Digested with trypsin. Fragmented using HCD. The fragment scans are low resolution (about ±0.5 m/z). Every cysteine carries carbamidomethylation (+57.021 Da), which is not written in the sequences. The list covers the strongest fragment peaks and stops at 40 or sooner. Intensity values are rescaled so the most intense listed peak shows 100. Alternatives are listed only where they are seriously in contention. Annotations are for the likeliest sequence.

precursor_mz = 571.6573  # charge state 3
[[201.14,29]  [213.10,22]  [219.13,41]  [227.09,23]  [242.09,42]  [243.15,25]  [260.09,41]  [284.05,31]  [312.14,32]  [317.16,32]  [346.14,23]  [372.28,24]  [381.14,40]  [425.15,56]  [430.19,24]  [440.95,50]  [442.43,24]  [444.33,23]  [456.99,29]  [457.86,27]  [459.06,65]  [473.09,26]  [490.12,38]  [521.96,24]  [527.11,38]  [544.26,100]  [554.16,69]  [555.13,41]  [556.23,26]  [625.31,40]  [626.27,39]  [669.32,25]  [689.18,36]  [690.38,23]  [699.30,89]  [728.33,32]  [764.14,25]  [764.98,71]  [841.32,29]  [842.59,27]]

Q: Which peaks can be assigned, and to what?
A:
y(2) +LK: 260.09
y(4) +AV: 430.19
y(5) +N: 544.26
y(7) +LA: 728.33
y(8) +I: 841.32
y(9)^2 +H: 490.12
y(12)^2 +TGI: 625.31
y(13)^2 +F: 699.30
b(3) +NAM: 317.16
y(2)-H2O: 242.09
b(13)-NH3^2 or b(13)-H2O^2: 669.32

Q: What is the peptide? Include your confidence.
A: NAMFTGIHILANAVLK
Est. probability: 99%
Close rivals: nothing close

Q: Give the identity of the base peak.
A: The peak at m/z 544.26 is the ion y(5), which here means the last 5 residues (NAVLK), charge 1+.